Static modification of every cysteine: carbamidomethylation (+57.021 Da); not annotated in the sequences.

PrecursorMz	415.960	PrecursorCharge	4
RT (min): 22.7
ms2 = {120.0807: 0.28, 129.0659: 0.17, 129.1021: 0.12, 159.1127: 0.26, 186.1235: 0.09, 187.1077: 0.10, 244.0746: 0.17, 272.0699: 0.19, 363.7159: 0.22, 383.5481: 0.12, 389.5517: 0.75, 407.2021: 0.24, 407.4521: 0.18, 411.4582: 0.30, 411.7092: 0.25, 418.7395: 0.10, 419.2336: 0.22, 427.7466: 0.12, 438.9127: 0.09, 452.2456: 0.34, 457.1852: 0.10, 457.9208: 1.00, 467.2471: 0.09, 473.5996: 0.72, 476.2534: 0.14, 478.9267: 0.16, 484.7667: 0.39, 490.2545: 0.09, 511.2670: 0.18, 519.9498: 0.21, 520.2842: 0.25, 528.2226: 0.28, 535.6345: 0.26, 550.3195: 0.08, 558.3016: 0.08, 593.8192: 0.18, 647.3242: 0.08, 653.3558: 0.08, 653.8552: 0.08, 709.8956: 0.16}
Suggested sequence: ECGKAFNQTSHLIR, secure
Modified residues: only the fixed ones
Backbone bonds with an ion: 8 of 13
Observed mass: 1659.811 Da
Residues whose order the peaks leave open: T9-R14
Peak assignments: 363.7159: y6 2+ | 427.7466: y7 2+ | 484.7667: y8 2+ | 558.3016: y9 2+ | 593.8192: y10 2+ | 438.9127: y11 3+ | 457.9208: y12 3+ | 511.2670: y13 3+ | 418.7395: y7-H2O 2+ | 419.2336: y7-NH3 2+ | 476.2534: y8-NH3 2+ | 272.0699: b2-H2O | 457.1852: b4-H2O | 528.2226: b5-H2O | 411.4582: parent-H2O 4+ | 186.1235: internal GK | 120.0807: imm. F | 411.7092: parent-H2O 4+ isotope

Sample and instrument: Conditions of this sample: run type: standard. Fragmented using HCD. These are synthetic peptides, not a digest.